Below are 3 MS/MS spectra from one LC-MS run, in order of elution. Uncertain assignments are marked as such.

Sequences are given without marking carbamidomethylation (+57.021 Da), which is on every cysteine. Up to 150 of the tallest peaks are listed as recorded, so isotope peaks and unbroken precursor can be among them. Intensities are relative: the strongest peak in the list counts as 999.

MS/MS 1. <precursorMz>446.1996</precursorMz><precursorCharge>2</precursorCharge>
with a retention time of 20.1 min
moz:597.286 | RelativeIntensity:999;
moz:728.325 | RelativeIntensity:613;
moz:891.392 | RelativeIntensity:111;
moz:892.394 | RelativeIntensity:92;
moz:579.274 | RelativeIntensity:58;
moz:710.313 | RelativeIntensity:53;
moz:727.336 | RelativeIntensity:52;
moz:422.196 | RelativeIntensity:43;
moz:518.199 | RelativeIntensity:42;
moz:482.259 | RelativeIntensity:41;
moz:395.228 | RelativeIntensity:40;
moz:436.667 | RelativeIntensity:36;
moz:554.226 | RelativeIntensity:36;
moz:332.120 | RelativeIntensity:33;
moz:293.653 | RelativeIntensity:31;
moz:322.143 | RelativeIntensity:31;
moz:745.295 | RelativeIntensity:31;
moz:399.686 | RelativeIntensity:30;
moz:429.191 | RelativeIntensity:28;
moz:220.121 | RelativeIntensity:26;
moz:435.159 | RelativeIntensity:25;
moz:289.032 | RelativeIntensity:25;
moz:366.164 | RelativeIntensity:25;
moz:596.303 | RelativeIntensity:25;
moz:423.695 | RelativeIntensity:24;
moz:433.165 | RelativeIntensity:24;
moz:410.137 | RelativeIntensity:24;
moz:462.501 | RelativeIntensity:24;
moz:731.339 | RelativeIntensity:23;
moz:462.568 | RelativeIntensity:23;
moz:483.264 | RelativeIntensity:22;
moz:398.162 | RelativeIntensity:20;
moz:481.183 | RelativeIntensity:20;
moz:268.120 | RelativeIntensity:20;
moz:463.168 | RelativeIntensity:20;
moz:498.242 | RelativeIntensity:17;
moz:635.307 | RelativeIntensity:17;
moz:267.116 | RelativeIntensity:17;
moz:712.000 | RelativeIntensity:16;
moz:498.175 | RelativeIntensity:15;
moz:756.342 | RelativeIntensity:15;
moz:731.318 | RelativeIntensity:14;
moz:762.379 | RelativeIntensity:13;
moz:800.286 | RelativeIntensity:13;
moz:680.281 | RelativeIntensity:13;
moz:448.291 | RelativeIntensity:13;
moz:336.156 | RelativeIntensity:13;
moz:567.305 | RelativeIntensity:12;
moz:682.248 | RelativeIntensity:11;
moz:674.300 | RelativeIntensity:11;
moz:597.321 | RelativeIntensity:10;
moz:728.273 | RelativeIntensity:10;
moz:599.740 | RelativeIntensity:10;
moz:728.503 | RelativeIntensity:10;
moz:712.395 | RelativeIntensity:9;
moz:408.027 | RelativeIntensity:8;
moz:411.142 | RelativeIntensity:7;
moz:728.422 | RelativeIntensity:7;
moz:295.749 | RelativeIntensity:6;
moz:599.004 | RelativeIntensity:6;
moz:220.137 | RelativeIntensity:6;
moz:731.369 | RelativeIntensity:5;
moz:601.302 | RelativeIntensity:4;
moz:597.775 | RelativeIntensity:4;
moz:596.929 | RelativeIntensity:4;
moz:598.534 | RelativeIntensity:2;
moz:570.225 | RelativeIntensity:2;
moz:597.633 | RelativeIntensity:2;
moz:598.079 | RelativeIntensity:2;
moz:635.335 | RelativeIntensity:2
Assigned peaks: {"395.228": "y3", "482.259": "y4", "597.286": "y5", "728.325": "y6", "410.137": "b3", "579.274": "y5-H2O", "710.313": "y6-H2O", "267.116": "a2", "891.392": "precursor", "336.156": "internal SFT", "411.142": "b3 M+1", "483.264": "y4 M+1", "892.394": "precursor M+1"}
Proposed peptide: YMN(deam)SFTK, 0.99

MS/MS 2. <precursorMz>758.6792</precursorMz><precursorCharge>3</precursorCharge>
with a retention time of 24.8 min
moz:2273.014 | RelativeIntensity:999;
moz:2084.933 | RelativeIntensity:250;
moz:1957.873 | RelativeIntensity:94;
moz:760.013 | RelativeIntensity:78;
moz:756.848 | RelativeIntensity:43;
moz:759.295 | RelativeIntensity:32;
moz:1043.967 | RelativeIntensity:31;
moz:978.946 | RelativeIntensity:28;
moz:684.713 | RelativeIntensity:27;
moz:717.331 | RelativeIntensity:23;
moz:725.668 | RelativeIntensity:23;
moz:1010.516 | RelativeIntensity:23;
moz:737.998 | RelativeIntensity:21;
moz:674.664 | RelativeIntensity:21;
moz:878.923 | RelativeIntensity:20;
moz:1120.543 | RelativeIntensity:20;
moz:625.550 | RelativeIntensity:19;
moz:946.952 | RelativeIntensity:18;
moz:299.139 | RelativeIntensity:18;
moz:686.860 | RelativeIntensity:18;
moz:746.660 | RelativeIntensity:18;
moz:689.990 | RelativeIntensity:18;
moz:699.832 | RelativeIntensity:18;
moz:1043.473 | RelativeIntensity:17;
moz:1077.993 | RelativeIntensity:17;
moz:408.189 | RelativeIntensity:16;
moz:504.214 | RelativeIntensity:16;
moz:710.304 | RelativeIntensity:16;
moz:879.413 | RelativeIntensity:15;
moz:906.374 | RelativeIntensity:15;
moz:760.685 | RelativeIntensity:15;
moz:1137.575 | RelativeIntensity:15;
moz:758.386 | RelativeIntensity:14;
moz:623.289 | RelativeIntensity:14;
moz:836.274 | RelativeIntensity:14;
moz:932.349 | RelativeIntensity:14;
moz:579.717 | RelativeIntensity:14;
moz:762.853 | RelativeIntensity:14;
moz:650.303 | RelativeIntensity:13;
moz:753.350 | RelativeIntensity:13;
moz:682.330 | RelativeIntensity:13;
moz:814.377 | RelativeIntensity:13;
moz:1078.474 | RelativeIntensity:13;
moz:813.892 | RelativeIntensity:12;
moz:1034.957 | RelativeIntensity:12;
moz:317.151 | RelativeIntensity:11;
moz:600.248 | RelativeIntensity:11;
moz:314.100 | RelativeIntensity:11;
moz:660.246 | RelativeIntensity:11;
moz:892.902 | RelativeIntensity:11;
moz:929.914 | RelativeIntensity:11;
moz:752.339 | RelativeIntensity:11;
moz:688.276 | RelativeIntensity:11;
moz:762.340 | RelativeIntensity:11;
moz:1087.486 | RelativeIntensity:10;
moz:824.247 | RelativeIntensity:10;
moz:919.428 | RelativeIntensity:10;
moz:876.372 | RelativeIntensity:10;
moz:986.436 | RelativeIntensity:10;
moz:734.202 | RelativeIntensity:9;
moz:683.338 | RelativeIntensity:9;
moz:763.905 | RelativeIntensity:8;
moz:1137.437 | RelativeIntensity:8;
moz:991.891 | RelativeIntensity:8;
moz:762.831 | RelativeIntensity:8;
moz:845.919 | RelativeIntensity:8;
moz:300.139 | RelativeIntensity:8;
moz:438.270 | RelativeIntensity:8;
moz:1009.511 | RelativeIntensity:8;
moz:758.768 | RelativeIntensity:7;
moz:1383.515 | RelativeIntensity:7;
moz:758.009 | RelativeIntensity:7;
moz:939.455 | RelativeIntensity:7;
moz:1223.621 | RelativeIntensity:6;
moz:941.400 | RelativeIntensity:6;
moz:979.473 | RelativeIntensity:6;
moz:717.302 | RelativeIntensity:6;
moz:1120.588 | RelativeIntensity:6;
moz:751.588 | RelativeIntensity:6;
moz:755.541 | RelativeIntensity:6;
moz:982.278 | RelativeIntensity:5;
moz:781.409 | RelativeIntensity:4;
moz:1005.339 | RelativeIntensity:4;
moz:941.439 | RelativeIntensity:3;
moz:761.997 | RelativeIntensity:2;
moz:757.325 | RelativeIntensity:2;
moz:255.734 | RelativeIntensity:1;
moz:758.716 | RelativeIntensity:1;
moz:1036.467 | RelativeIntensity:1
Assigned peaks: {"438.270": "y3", "682.330": "y5", "781.409": "y6", "1009.511": "y8", "1137.575": "y9", "699.832": "y11++", "813.892": "y13++", "978.946": "y16++", "2084.933": "y17", "317.151": "b3", "1120.543": "y9-NH3", "946.952": "y16-CH4SO++", "1077.993": "y18-NH3++", "299.139": "b3-H2O", "752.339": "precursor-H2O+++", "2273.014": "precursor", "300.139": "b3-H2O M+1", "683.338": "y5 M+1", "1010.516": "y8 M+1"}
Proposed peptide: TSQNSELN(deam)NM(ox)QDLVEDYKK as its M+1 isotope, 0.35 / TSQN(deam)SELNNM(ox)QDLVEDYKK as its M+1 isotope, 0.30 / TSQN(deam)SELN(deam)NM(ox)QDLVEDYKK, 0.10 / something unlisted, 0.25
The extra dalton could be deamidation or an isotope peak.

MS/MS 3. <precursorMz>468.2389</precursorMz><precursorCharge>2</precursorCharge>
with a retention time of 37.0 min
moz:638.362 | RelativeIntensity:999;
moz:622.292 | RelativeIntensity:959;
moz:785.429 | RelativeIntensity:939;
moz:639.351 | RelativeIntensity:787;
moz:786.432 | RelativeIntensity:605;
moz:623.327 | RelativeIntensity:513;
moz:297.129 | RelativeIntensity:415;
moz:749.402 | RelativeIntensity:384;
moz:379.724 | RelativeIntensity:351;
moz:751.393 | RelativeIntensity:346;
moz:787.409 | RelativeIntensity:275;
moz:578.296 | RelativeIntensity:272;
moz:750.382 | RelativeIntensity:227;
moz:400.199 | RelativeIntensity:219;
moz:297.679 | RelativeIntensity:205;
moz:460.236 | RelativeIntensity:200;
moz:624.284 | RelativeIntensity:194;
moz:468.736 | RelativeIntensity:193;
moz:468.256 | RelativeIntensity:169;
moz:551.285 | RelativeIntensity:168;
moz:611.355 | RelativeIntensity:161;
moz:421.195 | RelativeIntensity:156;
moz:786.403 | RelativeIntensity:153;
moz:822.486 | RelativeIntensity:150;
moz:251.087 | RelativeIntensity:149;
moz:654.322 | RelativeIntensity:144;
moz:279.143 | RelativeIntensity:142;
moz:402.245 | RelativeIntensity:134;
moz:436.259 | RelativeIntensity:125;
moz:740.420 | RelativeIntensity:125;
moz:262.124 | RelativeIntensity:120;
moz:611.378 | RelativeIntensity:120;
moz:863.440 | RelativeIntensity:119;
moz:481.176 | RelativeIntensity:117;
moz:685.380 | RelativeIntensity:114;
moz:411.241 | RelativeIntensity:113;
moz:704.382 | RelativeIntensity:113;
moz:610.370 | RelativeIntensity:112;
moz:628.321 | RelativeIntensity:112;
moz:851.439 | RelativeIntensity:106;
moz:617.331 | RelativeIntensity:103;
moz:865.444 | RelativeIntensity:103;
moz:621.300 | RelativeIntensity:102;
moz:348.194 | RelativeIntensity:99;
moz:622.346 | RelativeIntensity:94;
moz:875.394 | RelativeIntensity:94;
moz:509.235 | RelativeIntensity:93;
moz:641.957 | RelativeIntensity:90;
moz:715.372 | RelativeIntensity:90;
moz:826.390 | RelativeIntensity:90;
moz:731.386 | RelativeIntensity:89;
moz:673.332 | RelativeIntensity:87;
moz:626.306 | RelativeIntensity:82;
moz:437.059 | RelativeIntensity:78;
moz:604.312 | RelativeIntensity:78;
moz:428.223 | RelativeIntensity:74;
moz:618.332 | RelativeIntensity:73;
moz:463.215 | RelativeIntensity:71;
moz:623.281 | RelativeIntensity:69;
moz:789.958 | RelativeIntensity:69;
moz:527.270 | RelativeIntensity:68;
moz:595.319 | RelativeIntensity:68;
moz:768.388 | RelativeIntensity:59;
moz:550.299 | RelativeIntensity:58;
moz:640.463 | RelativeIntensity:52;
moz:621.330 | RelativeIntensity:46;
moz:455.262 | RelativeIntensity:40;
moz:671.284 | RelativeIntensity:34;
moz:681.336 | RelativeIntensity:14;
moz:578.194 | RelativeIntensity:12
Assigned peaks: {"297.129": "y2", "622.292": "y5", "750.382": "y6", "411.241": "b4", "639.351": "b6", "786.403": "b7", "509.235": "b5-NH3", "621.330": "b6-H2O", "611.355": "a6"}
Proposed peptide: ANKPN(deam)LFM, 0.60 / ANKPNLFM as its M+1 isotope, 0.25 / AN(deam)KPNLFM, 0.05

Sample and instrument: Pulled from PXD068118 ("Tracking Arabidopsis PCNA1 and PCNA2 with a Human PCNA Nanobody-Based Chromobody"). The biological material was derived from Arabidopsis thaliana. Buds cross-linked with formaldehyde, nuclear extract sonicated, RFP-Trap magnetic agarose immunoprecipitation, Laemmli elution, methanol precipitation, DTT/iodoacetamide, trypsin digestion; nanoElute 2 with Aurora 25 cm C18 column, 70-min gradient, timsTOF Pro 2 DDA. Recorded for this sample: material: flower buds; genotype: pPCNA1-PCNA1-TagRFP expressing; treatment: pull-down with RFP-Trap; extract: formaldehyde cross-linked RFP-Trap immunoprecipitate. The digest was prepared with trypsin. The data come from timsTOF Pro 2.